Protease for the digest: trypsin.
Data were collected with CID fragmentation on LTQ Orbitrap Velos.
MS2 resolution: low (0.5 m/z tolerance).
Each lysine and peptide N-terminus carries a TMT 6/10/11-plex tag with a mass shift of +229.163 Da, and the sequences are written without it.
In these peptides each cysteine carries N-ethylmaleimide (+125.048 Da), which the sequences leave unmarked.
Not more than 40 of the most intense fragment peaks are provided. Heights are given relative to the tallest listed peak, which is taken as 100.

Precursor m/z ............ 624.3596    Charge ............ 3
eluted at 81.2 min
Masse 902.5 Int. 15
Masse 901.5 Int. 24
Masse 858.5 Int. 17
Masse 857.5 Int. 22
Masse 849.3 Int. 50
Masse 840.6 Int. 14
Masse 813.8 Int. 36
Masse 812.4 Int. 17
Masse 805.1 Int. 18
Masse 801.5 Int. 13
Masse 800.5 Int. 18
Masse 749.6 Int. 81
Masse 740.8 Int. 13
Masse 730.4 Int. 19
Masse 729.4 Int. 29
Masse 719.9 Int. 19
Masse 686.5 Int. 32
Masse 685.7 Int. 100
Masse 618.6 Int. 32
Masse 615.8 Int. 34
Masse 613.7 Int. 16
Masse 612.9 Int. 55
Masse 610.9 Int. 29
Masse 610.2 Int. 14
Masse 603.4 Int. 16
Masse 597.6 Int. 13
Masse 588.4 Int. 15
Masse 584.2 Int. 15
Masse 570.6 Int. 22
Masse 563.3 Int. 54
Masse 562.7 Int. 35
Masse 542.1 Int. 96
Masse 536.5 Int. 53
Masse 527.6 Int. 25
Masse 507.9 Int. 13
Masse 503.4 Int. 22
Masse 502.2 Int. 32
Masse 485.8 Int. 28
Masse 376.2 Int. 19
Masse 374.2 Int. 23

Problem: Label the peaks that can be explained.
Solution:
685.7,b11(2+)
749.6,b12(2+)
536.5,b8(2+)
849.3,b14(2+)
813.8,b13(2+)
502.2,y4
618.6,prec-H2O(3+)
729.4,y6
485.8,b7(2+)
901.5,y8
374.2,y3
857.5,b6
800.5,y7
902.5,y8 iso1
507.9,y9(2+)

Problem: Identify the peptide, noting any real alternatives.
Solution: DGIITQLTANLQQAR
P(correct): 0.99
Other candidates: -

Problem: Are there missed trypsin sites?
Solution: Zero missed sites.